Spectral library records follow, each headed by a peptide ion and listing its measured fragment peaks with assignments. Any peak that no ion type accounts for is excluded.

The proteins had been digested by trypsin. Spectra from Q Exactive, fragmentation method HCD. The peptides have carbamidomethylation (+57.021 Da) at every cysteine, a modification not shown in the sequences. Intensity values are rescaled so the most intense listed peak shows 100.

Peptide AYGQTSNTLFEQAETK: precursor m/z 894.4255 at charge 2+
349.151 / 14 (int YGQ); 448.242 / 44 (y4); 476.216 / 14 (int FEQA); 576.301 / 31 (y5); 705.339 / 50 (y6); 852.407 / 100 (y7);
965.491 / 50 (y8); 1066.537 / 53 (y9); 1180.577 / 38 (y10); 1267.620 / 92 (y11); 1368.661 / 73 (y12); 1553.732 / 20 (y14)
Assignment confidence: 99%